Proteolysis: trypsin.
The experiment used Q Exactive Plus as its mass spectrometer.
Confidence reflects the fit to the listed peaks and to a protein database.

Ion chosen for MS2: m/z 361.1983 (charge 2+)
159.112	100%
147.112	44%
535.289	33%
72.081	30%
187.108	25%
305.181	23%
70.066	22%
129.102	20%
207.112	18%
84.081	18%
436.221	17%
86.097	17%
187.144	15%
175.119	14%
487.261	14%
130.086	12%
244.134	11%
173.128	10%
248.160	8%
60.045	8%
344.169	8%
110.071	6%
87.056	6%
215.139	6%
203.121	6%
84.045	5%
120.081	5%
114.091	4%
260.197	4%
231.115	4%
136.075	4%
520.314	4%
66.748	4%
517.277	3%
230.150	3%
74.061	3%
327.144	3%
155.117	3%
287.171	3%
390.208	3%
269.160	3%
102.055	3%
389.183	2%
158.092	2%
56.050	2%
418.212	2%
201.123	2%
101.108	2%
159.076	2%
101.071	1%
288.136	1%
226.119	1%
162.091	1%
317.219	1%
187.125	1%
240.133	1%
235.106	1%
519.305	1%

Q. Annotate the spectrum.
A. 147.112 [y1]; 248.160 [y2]; 305.181 [y3]; 436.221 [y4]; 535.289 [y5]; 187.108 [b2]; 129.102 [y1-H2O]; 130.086 [y1-NH3]; 230.150 [y2-H2O]; 287.171 [y3-H2O]; 418.212 [y4-H2O]; 517.277 [y5-H2O]; 60.045 [a1]; 159.112 [a2]; 159.076 [int. GT]; 203.121 [int. VM-CO]; 231.115 [int. VM]; 288.136 [int. VMG]; 389.183 [int. VMGT]; 72.081 [imm. V]; 74.061 [imm. T]; 84.081 [imm. K-NH3]; 101.108 [imm. K]

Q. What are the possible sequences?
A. SVVMGTK
Confidence: secure
Other candidates: none